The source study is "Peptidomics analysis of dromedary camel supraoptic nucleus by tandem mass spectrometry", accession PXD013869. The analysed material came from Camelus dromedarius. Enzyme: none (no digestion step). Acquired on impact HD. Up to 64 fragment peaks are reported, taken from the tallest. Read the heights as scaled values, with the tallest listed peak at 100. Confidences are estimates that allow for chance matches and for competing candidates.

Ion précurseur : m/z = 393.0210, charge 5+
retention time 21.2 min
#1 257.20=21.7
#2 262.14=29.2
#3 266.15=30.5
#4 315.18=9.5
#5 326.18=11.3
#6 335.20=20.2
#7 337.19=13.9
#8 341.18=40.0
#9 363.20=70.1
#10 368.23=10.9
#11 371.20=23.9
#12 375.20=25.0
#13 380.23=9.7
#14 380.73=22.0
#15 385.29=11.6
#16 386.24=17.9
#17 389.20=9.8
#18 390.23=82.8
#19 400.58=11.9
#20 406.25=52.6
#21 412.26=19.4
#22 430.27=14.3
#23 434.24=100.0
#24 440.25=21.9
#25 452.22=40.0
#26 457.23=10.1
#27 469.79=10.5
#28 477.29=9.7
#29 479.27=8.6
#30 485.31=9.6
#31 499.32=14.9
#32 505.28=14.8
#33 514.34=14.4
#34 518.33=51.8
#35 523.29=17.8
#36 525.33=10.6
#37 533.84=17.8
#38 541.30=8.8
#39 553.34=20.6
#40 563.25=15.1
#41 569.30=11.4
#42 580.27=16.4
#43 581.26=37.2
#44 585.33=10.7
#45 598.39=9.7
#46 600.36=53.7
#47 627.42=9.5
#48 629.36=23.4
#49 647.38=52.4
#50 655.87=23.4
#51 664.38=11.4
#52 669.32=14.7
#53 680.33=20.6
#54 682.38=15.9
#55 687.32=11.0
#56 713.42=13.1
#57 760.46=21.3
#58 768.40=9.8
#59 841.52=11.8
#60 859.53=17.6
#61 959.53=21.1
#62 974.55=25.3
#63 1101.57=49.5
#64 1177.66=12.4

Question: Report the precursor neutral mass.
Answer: 1960.069 Da, the result of (m/z minus 1.00728) times 5.

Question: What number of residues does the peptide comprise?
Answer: Number of residues: 18.

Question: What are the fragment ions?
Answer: 257.20 int(KK) | 262.14 y2 | 266.15 b3 | 315.18 y5-H2O^2 | 337.19 int(PAPA) | 341.18 int(PKD) | 363.20 b4 | 368.23 int(EKK-H2O) | 380.73 y6^2 | 385.29 int(KKK) | 386.24 int(EKK) | 390.23 y3 | 400.58 y10^3 | 406.25 a5 | 430.27 y7^2 | 434.24 b5 | 440.25 int(PKDV) | 457.23 int(DVLE) | 477.29 a6 | 479.27 y8-NH3^2 | 499.32 int(LEKK) | 505.28 b6 | 514.34 int(EKKK) | 518.33 y4 | 553.34 int(PKDVL) | 600.36 y10^2 | 629.36 y5-H2O | 647.38 y5 | 655.87 y11-H2O^2 | 682.38 int(PKDVLE) | 760.46 y6 | 841.52 y7-H2O | 859.53 y7 | 974.55 y8

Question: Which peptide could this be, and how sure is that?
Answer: PPAPAAQEPKDVLEKKKD
Confidence in the match: 0.99